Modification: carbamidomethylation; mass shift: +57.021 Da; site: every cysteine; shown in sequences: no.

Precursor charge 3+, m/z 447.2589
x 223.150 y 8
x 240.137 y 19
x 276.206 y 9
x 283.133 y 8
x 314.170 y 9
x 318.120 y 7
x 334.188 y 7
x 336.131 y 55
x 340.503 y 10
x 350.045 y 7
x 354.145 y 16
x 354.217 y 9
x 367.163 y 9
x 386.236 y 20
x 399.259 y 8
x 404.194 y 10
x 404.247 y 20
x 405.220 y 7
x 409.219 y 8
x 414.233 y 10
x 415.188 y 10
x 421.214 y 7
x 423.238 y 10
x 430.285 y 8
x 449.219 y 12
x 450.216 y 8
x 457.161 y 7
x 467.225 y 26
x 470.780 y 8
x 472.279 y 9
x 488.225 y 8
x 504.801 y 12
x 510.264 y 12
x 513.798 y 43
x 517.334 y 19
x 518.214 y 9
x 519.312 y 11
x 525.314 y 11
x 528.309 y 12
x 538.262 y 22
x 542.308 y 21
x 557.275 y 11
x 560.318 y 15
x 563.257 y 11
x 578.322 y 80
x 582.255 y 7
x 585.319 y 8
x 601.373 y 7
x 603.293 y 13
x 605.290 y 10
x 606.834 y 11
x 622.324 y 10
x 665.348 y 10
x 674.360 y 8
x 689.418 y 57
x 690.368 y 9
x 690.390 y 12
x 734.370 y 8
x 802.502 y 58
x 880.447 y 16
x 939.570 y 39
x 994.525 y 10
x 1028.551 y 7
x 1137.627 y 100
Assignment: AIESHLATLEKK
How sure: 99%
Mods: none
Monoisotopic mass: 1338.7507 Da
Mass error: +3.1 ppm
Explained intensity: 50%
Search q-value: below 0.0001
Measured neutral mass: 1338.755 Da
Marked peaks: b3 at 314.170; y3-H2O at 386.236; LATL internal at 399.259; y3 at 404.247; SHLA internal at 409.219; IESH internal at 467.225; TLEK internal at 472.279; a5 at 510.264; y9 2+ at 513.798; y4 at 517.334; b5 at 538.262; y10 2+ at 578.322; y6 at 689.418; y7 at 802.502; y8 at 939.570; y10-H2O at 1137.627

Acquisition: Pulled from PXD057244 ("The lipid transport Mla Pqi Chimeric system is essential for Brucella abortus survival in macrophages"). organism=Brucella abortus. Experimental condition: material: cell lysate; extract: Strep-tag affinity pull-down of MpcA (MagStrep XT beads). Proteins were proteolysed with trypsin. Spectra were acquired on timsTOF Pro.